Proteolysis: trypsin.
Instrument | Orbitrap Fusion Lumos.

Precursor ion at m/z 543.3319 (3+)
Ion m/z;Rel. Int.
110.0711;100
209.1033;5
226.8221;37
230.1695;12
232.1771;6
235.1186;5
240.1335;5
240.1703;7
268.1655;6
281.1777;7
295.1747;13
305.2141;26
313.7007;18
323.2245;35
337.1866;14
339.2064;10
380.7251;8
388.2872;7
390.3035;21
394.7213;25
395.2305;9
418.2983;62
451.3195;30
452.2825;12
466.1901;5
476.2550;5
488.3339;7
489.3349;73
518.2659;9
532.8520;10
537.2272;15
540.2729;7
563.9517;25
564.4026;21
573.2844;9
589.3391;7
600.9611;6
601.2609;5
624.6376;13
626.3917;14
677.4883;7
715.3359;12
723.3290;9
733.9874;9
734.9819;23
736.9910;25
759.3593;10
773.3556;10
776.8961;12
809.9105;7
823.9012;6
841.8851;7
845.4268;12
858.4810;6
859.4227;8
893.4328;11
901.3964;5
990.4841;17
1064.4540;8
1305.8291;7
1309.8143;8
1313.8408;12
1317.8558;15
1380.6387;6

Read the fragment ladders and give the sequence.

The precursor m/z of 543.3319 at charge 3+ translates to a neutral mass of 1626.974 Da.

y ladder (C-terminus first), start = water + proton (19.018):
y1 451.3195: +432.3017 = K(+304.21)
y2 564.4026: +113.0831 = L/I
y3 677.4883: +113.0857 = L/I
Beyond the last y ion, up to the whole peptide (MH+): 950.49 = a gap, left open

The b ladder begins at 1.007 (a proton) and is read from the N-terminus:
b1 452.2825: +451.2752 = F with the terminal +304.21
b2 589.3391: +137.0566 = H

Joining the ladders at b 589.3391 and y 677.4883: 362.16 = a gap, left open

These steps get as far as [TMTpro]-FH[362.16 Da]LLK[TMTpro], leaving the gaps open. L stands for leucine or isoleucine, which have the same mass.

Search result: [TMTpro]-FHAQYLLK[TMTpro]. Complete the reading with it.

- AQY: calculated 362.159, observed 362.16
Its calculated mass is 1626.974 Da, and the precursor gives 1626.974.

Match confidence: 98%
Peak labels:
451.3195,y1 +K[TMTpro]
564.4026,y2 +L
677.4883,y3 +L
452.2825,b1 +[TMTpro]-F
589.3391,b2 +H
295.1747,b2^2+
394.7213,b4^2+ +AQ
476.2550,b5^2+ +Y
110.0711,H immonium
305.2141,whole tag